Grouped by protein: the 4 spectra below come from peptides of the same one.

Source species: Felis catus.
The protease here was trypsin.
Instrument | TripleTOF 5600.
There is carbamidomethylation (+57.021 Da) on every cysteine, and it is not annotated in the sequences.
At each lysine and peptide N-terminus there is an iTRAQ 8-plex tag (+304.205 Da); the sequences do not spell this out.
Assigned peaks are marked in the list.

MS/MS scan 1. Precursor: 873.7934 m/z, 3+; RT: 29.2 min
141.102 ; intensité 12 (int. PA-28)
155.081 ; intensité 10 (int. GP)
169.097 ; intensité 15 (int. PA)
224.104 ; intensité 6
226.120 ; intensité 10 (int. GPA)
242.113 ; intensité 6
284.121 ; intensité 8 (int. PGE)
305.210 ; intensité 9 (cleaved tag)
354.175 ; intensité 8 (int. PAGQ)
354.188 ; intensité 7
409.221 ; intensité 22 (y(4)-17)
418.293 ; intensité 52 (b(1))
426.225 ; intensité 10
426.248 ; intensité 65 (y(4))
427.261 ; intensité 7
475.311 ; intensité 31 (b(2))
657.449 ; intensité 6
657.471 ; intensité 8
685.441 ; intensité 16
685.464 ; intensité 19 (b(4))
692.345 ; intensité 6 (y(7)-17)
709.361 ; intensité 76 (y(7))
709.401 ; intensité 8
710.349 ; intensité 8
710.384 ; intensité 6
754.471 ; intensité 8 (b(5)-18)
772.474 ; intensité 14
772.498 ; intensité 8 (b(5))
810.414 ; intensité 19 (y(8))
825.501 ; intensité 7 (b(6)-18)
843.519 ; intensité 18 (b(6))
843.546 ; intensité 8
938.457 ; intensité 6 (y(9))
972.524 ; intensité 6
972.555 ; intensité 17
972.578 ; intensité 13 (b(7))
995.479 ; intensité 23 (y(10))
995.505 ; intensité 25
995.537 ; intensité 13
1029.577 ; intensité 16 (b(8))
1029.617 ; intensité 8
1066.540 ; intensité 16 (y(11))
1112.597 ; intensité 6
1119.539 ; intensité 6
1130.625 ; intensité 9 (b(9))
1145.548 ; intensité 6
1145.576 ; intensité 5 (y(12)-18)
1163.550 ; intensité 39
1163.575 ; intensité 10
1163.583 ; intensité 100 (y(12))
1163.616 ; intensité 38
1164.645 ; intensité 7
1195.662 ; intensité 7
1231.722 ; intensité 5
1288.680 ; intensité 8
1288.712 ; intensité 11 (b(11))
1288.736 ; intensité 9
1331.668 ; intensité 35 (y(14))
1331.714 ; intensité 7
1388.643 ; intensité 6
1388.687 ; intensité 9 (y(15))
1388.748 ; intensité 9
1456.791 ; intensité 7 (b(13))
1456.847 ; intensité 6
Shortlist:
- LGPISAEGTTGPAPAGQTPGEPGPR | secure

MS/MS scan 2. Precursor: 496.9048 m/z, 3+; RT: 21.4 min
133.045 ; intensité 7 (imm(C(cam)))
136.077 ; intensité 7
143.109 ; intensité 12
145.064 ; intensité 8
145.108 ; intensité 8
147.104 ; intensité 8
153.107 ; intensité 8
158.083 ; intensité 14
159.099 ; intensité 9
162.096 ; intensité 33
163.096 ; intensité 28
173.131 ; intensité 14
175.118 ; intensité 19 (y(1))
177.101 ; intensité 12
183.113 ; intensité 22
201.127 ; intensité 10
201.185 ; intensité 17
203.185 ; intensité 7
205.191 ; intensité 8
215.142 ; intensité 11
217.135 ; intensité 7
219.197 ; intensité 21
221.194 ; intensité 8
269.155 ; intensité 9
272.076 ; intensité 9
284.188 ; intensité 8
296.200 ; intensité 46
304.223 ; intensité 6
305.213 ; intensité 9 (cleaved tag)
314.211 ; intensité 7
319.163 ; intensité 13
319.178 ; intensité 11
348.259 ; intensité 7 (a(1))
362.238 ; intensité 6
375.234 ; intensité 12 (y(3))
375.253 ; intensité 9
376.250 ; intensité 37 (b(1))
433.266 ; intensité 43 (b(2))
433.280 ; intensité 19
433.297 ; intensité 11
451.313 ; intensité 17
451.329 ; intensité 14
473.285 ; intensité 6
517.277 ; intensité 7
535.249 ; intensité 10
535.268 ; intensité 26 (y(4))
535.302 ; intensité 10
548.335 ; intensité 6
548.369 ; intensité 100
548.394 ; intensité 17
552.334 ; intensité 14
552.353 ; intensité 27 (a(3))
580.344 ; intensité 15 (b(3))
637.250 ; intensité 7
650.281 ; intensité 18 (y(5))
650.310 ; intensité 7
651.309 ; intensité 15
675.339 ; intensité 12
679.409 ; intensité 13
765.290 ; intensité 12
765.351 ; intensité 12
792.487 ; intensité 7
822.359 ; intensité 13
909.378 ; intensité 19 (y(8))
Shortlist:
- AGFSGDDCSLR | secure

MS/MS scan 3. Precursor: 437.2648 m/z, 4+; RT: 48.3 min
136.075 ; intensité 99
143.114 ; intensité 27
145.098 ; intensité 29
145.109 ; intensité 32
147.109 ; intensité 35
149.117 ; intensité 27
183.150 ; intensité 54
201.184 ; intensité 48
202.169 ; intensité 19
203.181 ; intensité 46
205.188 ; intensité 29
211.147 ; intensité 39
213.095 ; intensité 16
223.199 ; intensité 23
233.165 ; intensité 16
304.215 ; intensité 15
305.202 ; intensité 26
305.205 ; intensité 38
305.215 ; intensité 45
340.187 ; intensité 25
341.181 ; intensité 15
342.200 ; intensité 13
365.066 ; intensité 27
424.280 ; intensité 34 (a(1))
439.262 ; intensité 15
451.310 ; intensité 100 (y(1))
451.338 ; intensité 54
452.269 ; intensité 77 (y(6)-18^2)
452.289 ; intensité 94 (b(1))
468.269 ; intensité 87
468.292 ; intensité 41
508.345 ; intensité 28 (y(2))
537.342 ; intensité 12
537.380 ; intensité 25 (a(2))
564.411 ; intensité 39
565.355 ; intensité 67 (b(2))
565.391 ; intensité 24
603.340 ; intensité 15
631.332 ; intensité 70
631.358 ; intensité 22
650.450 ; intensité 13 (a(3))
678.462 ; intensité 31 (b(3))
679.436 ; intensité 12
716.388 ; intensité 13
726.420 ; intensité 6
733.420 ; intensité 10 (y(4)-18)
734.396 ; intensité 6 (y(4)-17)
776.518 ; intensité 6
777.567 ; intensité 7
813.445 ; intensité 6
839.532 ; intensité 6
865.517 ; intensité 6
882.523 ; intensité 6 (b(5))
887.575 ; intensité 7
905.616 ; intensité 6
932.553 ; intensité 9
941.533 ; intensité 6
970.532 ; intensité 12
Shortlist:
- FLLFGIQDGK | probable

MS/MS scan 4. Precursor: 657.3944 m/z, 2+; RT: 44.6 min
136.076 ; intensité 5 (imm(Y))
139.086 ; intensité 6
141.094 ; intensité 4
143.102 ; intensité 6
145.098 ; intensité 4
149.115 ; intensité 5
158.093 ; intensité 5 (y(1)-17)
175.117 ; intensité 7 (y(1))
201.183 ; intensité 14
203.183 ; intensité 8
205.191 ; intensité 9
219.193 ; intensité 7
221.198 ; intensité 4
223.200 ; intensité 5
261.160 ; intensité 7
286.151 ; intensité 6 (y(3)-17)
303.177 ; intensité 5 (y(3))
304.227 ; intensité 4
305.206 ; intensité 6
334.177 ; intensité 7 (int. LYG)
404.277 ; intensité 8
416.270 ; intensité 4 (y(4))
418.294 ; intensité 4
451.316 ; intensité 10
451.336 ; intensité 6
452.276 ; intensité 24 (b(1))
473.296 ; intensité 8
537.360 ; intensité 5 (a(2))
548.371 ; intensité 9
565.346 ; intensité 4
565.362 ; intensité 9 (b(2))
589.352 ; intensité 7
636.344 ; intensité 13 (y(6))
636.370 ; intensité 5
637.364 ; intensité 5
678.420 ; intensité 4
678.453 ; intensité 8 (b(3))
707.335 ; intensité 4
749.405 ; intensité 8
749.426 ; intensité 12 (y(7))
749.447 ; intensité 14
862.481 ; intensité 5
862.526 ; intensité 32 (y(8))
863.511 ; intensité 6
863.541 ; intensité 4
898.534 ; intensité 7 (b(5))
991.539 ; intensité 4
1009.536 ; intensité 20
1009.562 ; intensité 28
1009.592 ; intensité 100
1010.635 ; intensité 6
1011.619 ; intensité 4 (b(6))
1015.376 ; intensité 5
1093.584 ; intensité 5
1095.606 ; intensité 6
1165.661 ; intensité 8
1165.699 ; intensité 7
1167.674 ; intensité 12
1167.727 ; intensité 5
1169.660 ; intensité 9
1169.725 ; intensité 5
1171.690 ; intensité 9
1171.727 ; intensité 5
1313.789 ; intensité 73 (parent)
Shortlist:
- FLLYGLAGR | secure

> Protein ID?
Tenascin XB (TNXB, A0ABI7YZP1).